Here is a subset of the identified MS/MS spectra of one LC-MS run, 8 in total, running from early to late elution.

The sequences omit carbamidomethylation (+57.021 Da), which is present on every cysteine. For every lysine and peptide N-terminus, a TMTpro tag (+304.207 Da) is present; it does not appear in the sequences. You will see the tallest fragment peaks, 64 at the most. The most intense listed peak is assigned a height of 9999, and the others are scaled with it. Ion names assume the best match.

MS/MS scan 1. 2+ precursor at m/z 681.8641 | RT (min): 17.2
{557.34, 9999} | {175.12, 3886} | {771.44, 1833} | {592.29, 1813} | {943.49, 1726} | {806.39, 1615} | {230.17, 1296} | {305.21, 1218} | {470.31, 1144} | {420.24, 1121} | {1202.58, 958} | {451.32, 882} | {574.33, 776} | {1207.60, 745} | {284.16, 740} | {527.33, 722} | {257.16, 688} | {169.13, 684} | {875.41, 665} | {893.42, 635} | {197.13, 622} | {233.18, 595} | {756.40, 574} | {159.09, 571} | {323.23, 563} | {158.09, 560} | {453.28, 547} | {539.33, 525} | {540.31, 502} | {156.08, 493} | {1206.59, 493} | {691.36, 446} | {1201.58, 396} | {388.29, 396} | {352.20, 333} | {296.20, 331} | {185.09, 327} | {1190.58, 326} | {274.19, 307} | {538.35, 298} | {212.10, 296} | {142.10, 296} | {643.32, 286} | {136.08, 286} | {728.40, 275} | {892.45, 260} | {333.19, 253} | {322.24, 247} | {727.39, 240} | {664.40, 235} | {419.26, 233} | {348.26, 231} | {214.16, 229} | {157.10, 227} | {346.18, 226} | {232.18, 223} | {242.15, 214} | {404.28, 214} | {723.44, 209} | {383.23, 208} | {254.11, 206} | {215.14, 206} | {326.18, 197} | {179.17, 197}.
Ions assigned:
175.12,y1 +R
274.19,y2 +V
470.31,y4 +PV
557.34,y5 +S
771.44,y7 +VD
943.49,y9 +GD
420.24,b1 +D
592.29,b3 +GD
691.36,b4 +V
806.39,b5 +D
893.42,b6 +S
158.09,y1-NH3
257.16,y2-NH3
453.28,y4-NH3
539.33,y5-H2O
540.31,y5-NH3
875.41,b6-H2O
157.10,internal SP-CO
169.13,internal PV-CO
185.09,internal SP
197.13,internal PV
284.16,internal SPV
296.20,internal PVV
383.23,internal SPVV
305.21,intact tag
Rank 1: DGDVDSPVVR
Probability correct: 0.99
Elemental formula: C51[13C]7H96N14[15N]2O21
Intensity explained: 67%

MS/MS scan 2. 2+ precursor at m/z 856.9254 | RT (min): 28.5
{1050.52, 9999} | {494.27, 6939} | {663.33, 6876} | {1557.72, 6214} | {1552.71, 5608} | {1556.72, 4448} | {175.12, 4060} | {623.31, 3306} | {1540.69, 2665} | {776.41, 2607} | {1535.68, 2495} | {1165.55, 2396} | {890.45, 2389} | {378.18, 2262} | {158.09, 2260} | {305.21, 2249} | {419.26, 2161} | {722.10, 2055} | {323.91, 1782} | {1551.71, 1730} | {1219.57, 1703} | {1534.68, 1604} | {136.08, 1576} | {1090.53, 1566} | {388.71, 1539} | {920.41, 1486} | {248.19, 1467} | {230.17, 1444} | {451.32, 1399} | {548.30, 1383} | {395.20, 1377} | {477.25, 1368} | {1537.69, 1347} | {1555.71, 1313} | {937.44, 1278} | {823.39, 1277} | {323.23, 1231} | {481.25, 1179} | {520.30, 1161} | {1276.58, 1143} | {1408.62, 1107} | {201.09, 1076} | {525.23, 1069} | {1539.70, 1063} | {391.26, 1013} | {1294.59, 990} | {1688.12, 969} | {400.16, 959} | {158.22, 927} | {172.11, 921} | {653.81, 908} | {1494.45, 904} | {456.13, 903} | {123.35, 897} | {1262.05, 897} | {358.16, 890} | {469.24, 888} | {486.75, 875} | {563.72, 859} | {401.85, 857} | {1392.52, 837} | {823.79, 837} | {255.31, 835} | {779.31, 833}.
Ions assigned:
175.12,y1 +R
395.20,y3 +YG
494.27,y4 +V
623.31,y5 +E
823.39,y7 +AE
937.44,y8 +N
1050.52,y9 +L
1165.55,y10 +D
1294.59,y11 +E
419.26,b1 +N
548.30,b2 +E
663.33,b3 +D
776.41,b4 +L
890.45,b5 +N
1090.53,b7 +AE
1219.57,b8 +E
158.09,y1-NH3
378.18,y3-NH3
477.25,y4-NH3
920.41,y8-NH3
1276.58,y11-H2O
391.26,a1
520.30,a2
201.09,internal AE
358.16,internal EDL
136.08,Y immonium
305.21,intact tag
Rank 1: NEDLNAEEVYGR
Probability correct: 0.99
Elemental formula: C66[13C]7H114N18[15N]2O27
Intensity explained: 54%

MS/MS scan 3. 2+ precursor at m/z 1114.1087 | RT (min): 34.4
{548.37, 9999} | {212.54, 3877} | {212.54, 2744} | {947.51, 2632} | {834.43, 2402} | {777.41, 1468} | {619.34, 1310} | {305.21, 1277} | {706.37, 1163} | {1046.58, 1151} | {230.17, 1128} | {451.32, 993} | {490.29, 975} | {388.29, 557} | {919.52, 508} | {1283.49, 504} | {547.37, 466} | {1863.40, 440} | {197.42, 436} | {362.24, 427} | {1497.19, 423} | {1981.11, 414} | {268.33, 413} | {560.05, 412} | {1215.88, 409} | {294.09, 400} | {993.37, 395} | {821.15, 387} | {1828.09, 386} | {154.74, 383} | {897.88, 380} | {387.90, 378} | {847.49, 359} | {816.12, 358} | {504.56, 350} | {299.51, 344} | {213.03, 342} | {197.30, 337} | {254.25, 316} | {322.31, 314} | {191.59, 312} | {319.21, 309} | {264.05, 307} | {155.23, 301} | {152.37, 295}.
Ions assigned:
451.32,y1 +K
548.37,y2 +P
362.24,b1 +G
490.29,b2 +Q
619.34,b3 +E
706.37,b4 +S
777.41,b5 +A
834.43,b6 +G
947.51,b7 +I
1046.58,b8 +V
919.52,a7
305.21,intact tag
Rank 1: GQESAGIVTSDGSSVPK
Probability correct: 0.99
Elemental formula: C82[13C]14H161N21[15N]4O34
Intensity explained: 56%

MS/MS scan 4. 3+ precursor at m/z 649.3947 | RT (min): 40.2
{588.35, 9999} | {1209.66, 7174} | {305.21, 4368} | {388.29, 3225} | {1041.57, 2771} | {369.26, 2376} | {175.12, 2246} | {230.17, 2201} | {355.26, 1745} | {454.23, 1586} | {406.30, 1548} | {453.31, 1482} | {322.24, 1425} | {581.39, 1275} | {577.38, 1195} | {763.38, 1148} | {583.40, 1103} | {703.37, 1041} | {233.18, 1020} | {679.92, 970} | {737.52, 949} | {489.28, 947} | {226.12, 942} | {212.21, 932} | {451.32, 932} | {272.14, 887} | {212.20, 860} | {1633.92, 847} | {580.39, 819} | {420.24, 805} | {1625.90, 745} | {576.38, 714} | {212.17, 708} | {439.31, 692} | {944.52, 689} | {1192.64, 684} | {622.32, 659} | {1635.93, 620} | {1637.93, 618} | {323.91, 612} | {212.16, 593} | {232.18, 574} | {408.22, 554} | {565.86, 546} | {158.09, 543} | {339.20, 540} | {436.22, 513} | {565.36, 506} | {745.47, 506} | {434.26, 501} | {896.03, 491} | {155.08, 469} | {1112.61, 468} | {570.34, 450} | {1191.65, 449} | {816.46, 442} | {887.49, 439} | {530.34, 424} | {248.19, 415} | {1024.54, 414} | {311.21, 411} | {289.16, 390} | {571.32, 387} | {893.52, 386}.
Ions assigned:
175.12,y1 +R
289.16,y2 +N
489.28,y4 +SL
588.35,y5 +V
703.37,y6 +D
816.46,y7 +L
887.49,y8 +A
944.52,y9 +G
1041.57,y10 +P
1112.61,y11 +A
1209.66,y12 +P
737.52,b1 +K
369.26,b1^2+
453.31,b3^2+ +PA
530.34,b5^2+ +PG
565.86,b6^2+ +A
679.92,b8^2+ +LD
158.09,y1-NH3
272.14,y2-NH3
570.34,y5-H2O
571.32,y5-NH3
1024.54,y10-NH3
1191.65,y12-H2O
1192.64,y12-NH3
155.08,internal PG
226.12,internal APG
339.20,internal PGAL
454.23,internal PGALD
305.21,intact tag
Rank 1: KPAPGALDVSLNR
Probability correct: 0.99
Elemental formula: C74[13C]14H150N20[15N]4O24
Intensity explained: 59%

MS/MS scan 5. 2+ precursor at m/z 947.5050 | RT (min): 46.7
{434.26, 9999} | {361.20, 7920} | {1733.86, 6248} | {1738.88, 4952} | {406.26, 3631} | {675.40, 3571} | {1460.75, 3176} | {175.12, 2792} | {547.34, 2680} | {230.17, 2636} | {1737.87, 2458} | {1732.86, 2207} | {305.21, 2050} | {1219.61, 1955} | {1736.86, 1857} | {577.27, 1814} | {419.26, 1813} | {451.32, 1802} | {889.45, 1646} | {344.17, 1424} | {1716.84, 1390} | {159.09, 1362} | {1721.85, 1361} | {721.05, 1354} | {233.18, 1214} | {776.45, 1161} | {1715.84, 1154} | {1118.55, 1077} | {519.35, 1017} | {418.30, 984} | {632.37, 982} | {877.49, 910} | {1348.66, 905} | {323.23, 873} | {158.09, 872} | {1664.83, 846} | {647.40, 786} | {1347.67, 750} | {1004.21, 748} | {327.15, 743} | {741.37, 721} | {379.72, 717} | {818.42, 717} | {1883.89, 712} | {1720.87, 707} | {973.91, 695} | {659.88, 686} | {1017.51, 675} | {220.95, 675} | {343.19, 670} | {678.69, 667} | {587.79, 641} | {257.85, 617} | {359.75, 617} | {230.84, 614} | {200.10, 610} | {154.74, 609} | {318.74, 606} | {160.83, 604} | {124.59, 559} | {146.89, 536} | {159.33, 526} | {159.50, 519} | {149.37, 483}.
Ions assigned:
175.12,y1 +R
361.20,y2 +W
577.27,y4 +SE
818.42,y6 +QL
889.45,y7 +A
1017.51,y8 +Q
1118.55,y9 +T
1219.61,y10 +T
1347.67,y11 +Q
1460.75,y12 +L
434.26,b1 +E
547.34,b2 +L
675.40,b3 +Q
776.45,b4 +T
877.49,b5 +T
158.09,y1-NH3
343.19,y2-H2O
344.17,y2-NH3
406.26,a1
519.35,a2
647.40,a3
200.10,internal QA
159.09,W immonium
305.21,intact tag
1348.66,y11 isotope
Rank 1: ELQTTQAQLSEWR
Probability correct: 0.99
Elemental formula: C76[13C]7H133N21[15N]2O27
Intensity explained: 53%

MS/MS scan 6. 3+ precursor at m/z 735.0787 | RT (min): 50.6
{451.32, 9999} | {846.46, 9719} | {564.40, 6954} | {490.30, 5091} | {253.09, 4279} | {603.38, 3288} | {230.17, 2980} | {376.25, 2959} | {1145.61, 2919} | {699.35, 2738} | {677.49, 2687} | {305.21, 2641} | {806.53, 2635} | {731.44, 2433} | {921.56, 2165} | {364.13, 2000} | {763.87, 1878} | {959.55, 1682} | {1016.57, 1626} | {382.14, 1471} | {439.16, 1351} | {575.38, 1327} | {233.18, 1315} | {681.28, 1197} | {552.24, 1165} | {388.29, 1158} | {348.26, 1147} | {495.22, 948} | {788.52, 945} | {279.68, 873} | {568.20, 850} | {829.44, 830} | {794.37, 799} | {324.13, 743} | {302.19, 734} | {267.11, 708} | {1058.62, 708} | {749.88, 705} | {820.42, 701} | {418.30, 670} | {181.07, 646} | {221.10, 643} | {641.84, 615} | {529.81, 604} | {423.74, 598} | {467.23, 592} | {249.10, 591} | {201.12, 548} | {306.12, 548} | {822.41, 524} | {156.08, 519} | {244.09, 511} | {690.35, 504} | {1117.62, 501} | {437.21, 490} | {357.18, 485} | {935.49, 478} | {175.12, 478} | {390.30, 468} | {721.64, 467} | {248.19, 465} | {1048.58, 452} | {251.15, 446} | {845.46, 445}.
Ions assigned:
451.32,y1 +K
564.40,y2 +L
677.49,y3 +L
806.53,y4 +E
921.56,y5 +D
1058.62,y6 +H
529.81,y6^2+
376.25,b1 +A
490.30,b2 +N
603.38,b3 +L
731.44,b4 +Q
846.46,b5 +D
959.55,b6 +I
1016.57,b7 +G
1145.61,b8 +E
641.84,b9^2+ +H
699.35,b10^2+ +D
763.87,b11^2+ +E
820.42,b12^2+ +L
788.52,y4-H2O
829.44,b5-NH3
690.35,b10-H2O^2+
348.26,a1
575.38,a3
1117.62,a8
244.09,internal QD
249.10,internal EH-H2O
253.09,internal HD
267.11,internal EH
306.12,internal GEH-H2O
324.13,internal GEH
357.18,internal LQD
364.13,internal EHD-H2O
382.14,internal EHD
437.21,internal IGEH
439.16,internal GEHD
495.22,internal HDEL
305.21,intact tag
Rank 1: ANLQDIGEHDELLK
Probability correct: 0.99
Elemental formula: C84[13C]14H161N21[15N]4O31
Intensity explained: 80%

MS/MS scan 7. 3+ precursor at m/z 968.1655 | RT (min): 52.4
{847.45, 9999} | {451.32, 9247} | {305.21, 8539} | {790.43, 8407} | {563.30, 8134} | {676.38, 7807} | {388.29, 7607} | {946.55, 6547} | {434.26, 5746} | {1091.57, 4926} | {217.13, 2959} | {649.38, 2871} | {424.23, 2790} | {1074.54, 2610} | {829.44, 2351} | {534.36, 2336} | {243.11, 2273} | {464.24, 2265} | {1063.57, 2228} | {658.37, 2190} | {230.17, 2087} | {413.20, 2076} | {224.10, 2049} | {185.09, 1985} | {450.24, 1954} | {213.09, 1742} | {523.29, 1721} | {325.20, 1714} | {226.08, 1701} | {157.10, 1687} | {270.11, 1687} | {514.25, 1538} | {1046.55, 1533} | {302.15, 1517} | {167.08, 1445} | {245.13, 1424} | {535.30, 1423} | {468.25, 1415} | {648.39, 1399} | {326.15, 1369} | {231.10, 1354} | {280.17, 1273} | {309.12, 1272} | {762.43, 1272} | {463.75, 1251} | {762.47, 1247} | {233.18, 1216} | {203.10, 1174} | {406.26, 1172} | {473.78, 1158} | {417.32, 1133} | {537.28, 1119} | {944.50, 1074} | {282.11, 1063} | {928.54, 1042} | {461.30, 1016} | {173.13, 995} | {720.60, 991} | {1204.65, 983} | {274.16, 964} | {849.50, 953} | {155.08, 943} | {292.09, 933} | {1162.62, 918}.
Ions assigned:
451.32,y1 +K
434.26,b1 +E
563.30,b2 +E
676.38,b3 +L
790.43,b4 +N
847.45,b5 +G
944.50,b6 +P
1091.57,b7 +F
1204.65,b8 +L
534.36,y2-CH4SO
649.38,y3-CH4SO
762.47,y4-CH4SO
849.50,y5-CH4SO
946.55,y6-CH4SO
1162.62,y8-CH4SO
658.37,b3-H2O
829.44,b5-H2O
1074.54,b7-NH3
406.26,a1
535.30,a2
648.39,a3
762.43,a4
1063.57,a7
155.08,internal GP
157.10,internal PS-CO
167.08,internal PS-H2O
185.09,internal PS
203.10,internal TE-CO
213.09,internal DP
217.13,internal PF-CO
231.10,internal TE
243.11,internal NQ
245.13,internal PF
302.15,internal GPF
413.20,internal DPSL
305.21,intact tag
Rank 1: EELNGPFLNQTETDPSLDM(+15.99)K
Probability correct: 0.90
Elemental formula: C113[13C]14H202N26[15N]4O44S
Intensity explained: 71%

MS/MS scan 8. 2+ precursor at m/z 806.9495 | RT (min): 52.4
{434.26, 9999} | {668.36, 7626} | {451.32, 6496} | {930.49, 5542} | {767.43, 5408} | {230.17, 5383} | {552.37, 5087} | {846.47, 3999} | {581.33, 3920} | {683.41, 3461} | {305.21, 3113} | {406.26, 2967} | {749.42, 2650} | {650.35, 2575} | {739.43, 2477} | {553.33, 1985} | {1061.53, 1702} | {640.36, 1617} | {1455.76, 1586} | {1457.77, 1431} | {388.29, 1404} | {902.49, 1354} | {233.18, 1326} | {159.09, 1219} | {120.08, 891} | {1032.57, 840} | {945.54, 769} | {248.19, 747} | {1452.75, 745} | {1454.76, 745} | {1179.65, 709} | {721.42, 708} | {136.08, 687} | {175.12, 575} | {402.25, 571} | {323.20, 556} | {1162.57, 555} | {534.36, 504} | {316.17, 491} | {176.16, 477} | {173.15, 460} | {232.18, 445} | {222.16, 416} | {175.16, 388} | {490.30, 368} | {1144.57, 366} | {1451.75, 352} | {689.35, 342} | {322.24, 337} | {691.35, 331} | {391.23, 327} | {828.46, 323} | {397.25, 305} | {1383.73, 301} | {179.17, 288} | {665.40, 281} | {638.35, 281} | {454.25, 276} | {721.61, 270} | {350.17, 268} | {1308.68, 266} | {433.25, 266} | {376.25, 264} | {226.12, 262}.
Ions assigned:
451.32,y1 +K
552.37,y2 +T
683.41,y3 +M
846.47,y4 +Y
945.54,y5 +V
1032.57,y6 +S
1179.65,y7 +F
434.26,b1 +E
581.33,b2 +F
668.36,b3 +S
767.43,b4 +V
930.49,b5 +Y
1061.53,b6 +M
1162.57,b7 +T
534.36,y2-H2O
665.40,y3-H2O
828.46,y4-H2O
650.35,b3-H2O
749.42,b4-H2O
1144.57,b7-H2O
406.26,a1
553.33,a2
640.36,a3
739.43,a4
902.49,a5
350.17,internal SVY
120.08,F immonium
136.08,Y immonium
305.21,intact tag
Rank 1: EFSVYMTK
Probability correct: 0.99
Elemental formula: C62[13C]14H119N11[15N]4O20S
Intensity explained: 76%

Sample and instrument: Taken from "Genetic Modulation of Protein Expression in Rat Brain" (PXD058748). The sample was obtained from Rattus norvegicus. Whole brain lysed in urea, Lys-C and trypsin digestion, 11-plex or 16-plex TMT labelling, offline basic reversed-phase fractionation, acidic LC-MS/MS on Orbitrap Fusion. Experimental condition: material: whole brain. Protease: trypsin. Fragmentation was carried out by HCD, with Orbitrap Fusion as the instrument.